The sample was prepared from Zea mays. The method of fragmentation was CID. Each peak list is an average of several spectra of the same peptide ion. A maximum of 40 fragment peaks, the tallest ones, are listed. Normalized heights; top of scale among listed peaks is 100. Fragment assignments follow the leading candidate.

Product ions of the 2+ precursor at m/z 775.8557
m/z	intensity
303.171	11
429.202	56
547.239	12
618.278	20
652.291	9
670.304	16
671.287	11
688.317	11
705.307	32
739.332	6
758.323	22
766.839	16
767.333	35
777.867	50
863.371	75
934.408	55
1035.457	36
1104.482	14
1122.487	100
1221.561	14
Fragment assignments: {"303.171": "y2+ +QR", "547.239": "y4+ +DE", "618.278": "y5+ +A", "705.307": "y6+ +S", "863.371": "y8+ +SA", "934.408": "y9+ +A", "1035.457": "y10+ +T", "1122.487": "y11+ +S", "1221.561": "y12+ +V", "429.202": "b4+", "688.317": "b7+ +STA", "1104.482": "y11-H2O+", "670.304": "b7-H2O+", "671.287": "b7-NH3+", "758.323": "b8-NH3+", "766.839": "precursor-H2O++", "767.333": "precursor-NH3++"}
Best hit: NTNVSTASASADEQR, firm, 99%
PTMs: none; Intensity explained: 89%; Order taken from the database: N1-N3, S8-A9, D12-E13, Q14-R15